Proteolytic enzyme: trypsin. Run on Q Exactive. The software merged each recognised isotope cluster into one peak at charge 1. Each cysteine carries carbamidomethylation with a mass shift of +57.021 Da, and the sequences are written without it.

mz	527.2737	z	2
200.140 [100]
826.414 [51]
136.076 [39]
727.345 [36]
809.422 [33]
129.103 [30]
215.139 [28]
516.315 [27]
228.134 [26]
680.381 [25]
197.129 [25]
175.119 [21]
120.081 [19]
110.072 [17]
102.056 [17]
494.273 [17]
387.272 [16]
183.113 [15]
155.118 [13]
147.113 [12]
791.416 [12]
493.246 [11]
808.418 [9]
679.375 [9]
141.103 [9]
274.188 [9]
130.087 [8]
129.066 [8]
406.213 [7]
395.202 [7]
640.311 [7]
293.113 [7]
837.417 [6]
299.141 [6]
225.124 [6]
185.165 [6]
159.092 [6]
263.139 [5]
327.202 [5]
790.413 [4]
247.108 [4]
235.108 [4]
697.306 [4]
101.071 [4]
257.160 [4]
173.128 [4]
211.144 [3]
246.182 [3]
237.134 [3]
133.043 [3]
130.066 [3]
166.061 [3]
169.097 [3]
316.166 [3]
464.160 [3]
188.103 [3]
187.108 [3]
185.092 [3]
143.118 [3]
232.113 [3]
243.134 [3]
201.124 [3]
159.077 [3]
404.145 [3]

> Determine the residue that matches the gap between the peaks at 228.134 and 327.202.
The gap is 99.068, which matches valine (V), residue mass 99.068.

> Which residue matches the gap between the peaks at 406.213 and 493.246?
The difference is 87.033, which corresponds to serine (S), residue mass 87.032.

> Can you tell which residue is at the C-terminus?
Lysine, written K.

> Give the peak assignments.
y1 (147.113), y2 (246.182), y3 (406.213), y4 (493.246), y5 (640.311), y6 (727.345), y7 (826.414), b2 (228.134), b3 (327.202), y1-H2O (129.103), y1-NH3 (130.087), a2 (200.140), immonium F (120.081), immonium C(cam) (133.043)

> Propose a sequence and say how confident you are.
{"NIVSFSCVK": 0.99}